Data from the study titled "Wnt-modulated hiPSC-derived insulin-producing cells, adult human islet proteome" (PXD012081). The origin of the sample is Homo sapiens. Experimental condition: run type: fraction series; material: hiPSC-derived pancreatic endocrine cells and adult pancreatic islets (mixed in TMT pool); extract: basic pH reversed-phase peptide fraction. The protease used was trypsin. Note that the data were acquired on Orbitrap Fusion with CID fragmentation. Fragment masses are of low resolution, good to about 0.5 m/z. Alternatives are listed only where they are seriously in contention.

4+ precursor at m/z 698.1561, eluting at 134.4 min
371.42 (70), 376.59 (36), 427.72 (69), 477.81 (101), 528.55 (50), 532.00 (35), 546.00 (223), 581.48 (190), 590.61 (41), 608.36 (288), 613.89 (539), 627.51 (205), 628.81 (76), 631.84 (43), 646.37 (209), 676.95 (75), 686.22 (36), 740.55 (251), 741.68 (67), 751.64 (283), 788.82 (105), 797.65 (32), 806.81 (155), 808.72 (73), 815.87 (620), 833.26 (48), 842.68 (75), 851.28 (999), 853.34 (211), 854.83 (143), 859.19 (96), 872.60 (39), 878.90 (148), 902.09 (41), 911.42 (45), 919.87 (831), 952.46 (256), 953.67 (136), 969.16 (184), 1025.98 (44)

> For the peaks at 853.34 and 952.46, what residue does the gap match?
The separation is 99.12, consistent with valine (V) at residue mass 99.07.

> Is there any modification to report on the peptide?
Yes, the peptide has a TMT 6/10/11-plex tag on the N-terminus and a TMT 6/10/11-plex tag on K21.

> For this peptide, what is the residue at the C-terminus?
Arginine [R].

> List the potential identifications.
1. [+229.1629]-GLGAVILVHAENGDLIAQEQK[+229.1629]R (prob. 99%)

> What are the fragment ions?
b5 at 627.51; y15^3 at 646.37; b6 at 740.55; b6 M+1 at 741.68; b14^2 at 788.82; y20^3 at 797.65; y12^2 at 815.87; y13^2 at 851.28; b7 at 853.34; y14^2 at 919.87; b8 at 952.46; y15^2 at 969.16

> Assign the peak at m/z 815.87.
Assignment for m/z 815.87: y12^2, i.e. the last 12 residues (ENGDLIAQEQKR), charge 2+.

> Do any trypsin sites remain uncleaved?
Yes; the enzyme missed 1, after K21.

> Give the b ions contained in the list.
b5, b6, b7, b8 and b14.